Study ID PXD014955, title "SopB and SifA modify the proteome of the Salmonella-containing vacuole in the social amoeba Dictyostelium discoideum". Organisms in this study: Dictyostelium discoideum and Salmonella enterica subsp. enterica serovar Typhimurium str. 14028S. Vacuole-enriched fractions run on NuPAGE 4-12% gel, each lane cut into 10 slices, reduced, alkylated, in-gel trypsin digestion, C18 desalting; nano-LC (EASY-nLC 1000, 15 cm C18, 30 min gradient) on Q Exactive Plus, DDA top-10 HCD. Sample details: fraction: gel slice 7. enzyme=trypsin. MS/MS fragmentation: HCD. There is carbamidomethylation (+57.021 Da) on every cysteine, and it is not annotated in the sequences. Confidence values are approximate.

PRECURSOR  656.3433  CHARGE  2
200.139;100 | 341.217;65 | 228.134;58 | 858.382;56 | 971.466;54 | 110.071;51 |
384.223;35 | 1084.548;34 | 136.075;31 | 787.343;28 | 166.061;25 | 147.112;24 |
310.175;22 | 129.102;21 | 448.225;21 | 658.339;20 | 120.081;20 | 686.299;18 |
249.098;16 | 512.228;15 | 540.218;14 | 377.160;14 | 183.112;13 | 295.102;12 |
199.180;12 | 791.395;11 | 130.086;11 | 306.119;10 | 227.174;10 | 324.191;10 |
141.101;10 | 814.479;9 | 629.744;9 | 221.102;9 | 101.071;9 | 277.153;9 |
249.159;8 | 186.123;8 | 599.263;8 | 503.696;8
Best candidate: NLLLATSSSDYK, probability 99%
PTMs: none
Chemical formula: C57H94N14O21
Mass error: +0.2 ppm
Bonds covered: 9 of 11
Taxon: Dictyostelium discoideum
Neutral mass: 1310.672 Da
Cleavage: one end was not made by the enzyme
Interpreted peaks: 200.139 -> a2; 341.217 -> b3; 228.134 -> b2; 858.382 -> y8; 971.466 -> y9; 1084.548 -> y10; 136.075 -> imm(Y); 787.343 -> y7; 147.112 -> y1; 310.175 -> y2; 129.102 -> y1-H2O; 686.299 -> y6; 512.228 -> y4; 199.180 -> internal LL-CO; 130.086 -> y1-NH3; 227.174 -> internal LL; 324.191 -> b3-NH3; 599.263 -> y5